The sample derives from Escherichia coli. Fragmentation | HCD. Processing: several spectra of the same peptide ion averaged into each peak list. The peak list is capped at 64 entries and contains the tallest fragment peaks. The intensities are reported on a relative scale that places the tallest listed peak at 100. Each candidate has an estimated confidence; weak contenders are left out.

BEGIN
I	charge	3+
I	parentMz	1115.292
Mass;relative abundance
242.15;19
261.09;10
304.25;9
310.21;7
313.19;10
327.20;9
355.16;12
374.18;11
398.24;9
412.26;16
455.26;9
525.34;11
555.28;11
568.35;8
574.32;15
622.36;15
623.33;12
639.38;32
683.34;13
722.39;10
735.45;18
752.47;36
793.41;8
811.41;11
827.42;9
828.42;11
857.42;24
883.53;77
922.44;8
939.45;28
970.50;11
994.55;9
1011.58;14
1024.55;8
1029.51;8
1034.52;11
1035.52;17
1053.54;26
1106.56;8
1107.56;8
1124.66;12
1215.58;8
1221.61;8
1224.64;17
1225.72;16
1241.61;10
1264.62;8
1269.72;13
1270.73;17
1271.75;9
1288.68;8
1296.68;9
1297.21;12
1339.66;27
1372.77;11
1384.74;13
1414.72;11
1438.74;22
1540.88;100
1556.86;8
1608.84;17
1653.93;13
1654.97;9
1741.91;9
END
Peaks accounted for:
m/z 242.15: b2
m/z 310.21: internal PIV
m/z 327.20: internal VNI
m/z 355.16: internal PQE
m/z 398.24: internal VNIA
m/z 412.26: internal NIAI
m/z 455.26: b4
m/z 555.28: internal PQELS
m/z 568.35: b5
m/z 574.32: y5
m/z 622.36: b6-NH3
m/z 639.38: b6
m/z 683.34: internal PQELSQ
m/z 735.45: b7-NH3
m/z 752.47: b7
m/z 883.53: y8
m/z 994.55: y9-NH3
m/z 1011.58: y9
m/z 1124.66: y10
m/z 1225.72: y11
m/z 1296.68: y23^2
m/z 1297.21: y23^2 13C
m/z 1372.77: y12
m/z 1540.88: y14
m/z 1653.93: y15
Matches: {"LQVNIAIPQELSQQQLPAFTLQPIVENAIK": "90%"}
Chemical formula: C152H251N39O45; Calculated mass: 3342.8551 Da; Intensity explained: 51%; Species: Escherichia coli